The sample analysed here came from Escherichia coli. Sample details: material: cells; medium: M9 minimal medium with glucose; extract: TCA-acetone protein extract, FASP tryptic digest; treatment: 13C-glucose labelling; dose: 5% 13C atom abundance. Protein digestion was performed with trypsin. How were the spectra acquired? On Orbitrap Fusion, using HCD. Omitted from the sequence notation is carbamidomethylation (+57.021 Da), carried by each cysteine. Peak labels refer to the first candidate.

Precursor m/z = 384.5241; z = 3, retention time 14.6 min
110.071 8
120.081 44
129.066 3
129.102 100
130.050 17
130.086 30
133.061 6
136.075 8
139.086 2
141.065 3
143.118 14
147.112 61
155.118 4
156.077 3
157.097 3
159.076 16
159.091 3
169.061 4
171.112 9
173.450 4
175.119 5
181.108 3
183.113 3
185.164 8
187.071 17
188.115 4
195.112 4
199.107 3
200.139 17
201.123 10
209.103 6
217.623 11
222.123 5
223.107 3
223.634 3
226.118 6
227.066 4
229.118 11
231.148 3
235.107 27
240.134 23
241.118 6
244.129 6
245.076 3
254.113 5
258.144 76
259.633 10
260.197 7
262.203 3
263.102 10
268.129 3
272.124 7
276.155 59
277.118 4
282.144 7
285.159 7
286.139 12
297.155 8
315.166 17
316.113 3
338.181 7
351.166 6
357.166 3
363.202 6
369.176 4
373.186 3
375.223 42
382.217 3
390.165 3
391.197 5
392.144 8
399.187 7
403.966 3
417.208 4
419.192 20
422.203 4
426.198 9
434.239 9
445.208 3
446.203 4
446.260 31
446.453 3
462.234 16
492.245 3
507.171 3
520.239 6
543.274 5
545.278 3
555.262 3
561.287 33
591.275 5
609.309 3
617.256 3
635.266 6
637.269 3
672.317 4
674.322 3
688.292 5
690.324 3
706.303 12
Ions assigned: 147.112 is y1, 276.155 is y2, 375.223 is y3, 188.115 is y3++, 446.260 is y4, 223.634 is y4++, 561.287 is y5, 690.324 is y6, 200.139 is b2, 315.166 is b3, 462.234 is b4, 591.275 is b5, 706.303 is b6, 129.102 is y1-H2O, 130.086 is y1-NH3, 258.144 is y2-H2O, 543.274 is y5-H2O, 672.317 is y6-H2O, 183.113 is b2-NH3, 297.155 is b3-H2O, 445.208 is b4-NH3, 223.107 is b4-NH3++, 688.292 is b6-H2O, 434.239 is a4, 143.118 is internal AV-CO, 159.076 is internal DA-CO, 171.112 is internal AV, 187.071 is internal DA, 201.123 is internal VE-CO, 227.066 is internal ED-H2O, 229.118 is internal VE, 235.107 is internal DF-CO, 244.129 is internal KD, 245.076 is internal ED, 263.102 is internal DF, 277.118 is internal FE, 286.139 is internal DAV, 316.113 is internal EDA, 391.197 is internal KDF, 392.144 is internal DFE, 507.171 is internal DFED, 520.239 is internal KDFE, 120.081 is imm F
First choice: AKDFEDAVEK
Confidence: 99%
Elemental formula: C50H78N12O19 | Theoretical neutral mass: 1150.5506 Da | Precursor mass error: -0.1 ppm | Share of listed intensity explained: 71% | Bond coverage: 8 of 9 | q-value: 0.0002 | Observed mass: 1150.550 Da